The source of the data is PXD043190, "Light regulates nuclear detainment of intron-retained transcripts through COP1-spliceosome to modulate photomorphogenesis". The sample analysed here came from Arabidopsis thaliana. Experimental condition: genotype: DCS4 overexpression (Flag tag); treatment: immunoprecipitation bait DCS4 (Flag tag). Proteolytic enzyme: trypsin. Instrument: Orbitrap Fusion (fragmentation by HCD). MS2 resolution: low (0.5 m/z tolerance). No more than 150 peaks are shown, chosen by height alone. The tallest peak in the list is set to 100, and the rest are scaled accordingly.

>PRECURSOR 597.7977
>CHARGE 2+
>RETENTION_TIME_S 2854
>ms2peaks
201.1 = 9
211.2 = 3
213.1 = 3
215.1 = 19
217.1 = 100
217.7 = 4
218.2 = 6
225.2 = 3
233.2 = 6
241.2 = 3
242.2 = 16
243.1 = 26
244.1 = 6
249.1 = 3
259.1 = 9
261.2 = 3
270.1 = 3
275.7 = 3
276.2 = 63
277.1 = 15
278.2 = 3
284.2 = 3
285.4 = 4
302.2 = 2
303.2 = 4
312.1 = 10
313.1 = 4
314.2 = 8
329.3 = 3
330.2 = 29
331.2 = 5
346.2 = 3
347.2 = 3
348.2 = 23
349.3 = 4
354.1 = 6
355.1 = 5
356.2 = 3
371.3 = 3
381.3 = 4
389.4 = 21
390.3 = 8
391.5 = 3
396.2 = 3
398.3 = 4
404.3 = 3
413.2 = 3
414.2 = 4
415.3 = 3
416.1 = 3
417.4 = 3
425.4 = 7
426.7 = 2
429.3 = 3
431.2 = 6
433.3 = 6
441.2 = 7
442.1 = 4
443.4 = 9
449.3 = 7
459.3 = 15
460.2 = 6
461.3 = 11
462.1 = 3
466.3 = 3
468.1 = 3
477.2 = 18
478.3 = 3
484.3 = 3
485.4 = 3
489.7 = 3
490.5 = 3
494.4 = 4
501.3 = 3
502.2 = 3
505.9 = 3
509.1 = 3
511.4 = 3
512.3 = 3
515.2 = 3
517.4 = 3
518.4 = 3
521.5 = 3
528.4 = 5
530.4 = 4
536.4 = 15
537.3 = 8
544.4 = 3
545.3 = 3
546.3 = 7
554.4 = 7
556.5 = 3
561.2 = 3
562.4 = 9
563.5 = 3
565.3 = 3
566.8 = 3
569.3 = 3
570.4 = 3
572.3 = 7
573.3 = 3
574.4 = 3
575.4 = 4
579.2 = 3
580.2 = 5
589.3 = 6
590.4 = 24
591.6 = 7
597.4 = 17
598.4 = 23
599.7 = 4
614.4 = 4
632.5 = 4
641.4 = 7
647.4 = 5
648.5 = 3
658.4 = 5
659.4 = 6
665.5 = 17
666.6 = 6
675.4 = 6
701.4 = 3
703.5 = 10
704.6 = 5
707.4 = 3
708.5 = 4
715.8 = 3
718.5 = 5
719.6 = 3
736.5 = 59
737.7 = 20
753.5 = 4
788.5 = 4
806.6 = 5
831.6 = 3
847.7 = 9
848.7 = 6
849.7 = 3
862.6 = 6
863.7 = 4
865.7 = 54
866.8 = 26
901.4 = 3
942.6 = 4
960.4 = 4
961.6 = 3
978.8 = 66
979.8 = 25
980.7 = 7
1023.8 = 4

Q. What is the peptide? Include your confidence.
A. SELEAEFIKE (0.99)

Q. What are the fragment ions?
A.
217.1 b2+
276.2 y2+
312.1 b3-H2O+
330.2 b3+
389.4 y3+
459.3 b4+
460.2 b4+ isotope
530.4 b5+
536.4 y4+
641.4 b6-H2O+
659.4 b6+
665.5 y5+
666.6 y5+ isotope
736.5 y6+
737.7 y6+ isotope
788.5 b7-H2O+
806.6 b7+
865.7 y7+
866.8 y7+ isotope
978.8 y8+
979.8 y8+ isotope

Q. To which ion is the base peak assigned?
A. The ion b2+ accounts for m/z 217.1: the first 2 residues (SE), charge 1+.

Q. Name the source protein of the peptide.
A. Phosphoserine aminotransferase 1, chloroplastic (PSAT1, Q96255), residues 375 to 384 (other genes whose proteins hold it: 5).